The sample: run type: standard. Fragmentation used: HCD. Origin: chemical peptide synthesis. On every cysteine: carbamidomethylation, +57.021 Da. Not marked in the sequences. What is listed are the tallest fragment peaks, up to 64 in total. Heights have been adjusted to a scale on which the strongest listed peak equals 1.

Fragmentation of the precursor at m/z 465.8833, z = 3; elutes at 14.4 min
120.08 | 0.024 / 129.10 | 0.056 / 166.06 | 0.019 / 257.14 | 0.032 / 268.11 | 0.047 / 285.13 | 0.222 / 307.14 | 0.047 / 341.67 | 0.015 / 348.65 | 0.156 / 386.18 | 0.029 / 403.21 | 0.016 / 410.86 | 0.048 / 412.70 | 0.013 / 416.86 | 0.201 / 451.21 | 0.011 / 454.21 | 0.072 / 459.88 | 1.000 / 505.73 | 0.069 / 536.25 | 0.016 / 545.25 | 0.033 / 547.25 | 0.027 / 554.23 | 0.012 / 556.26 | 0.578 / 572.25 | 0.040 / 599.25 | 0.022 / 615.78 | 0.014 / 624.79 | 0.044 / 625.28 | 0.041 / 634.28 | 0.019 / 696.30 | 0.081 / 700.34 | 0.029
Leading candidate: FHTGEKPYECK [99%]
Mods: only the fixed ones | Formula: C62H90N16O19S | Backbone bonds with an ion: 7 of 10 | Observed mass: 1394.628 Da | Order not fixed by the main ion series: G4-E5, Y8-E9, C10-K11
Peaks accounted for:
120.08	immonium F
129.10	y1-H2O
257.14	a2
285.13	b2
307.14	y2
341.67	b6-H2O(2+)
348.65	y5(2+)
386.18	b3
412.70	y6(2+)
416.86	y10(3+)
459.88	precursor-H2O(3+)
505.73	y8(2+)
536.25	b9-H2O(2+)
545.25	b9(2+)
547.25	y9-H2O(2+)
554.23	b5-H2O
556.26	y9(2+)
572.25	b5
599.25	y4
615.78	y10-H2O(2+)
624.79	y10(2+)
696.30	y5
700.34	b6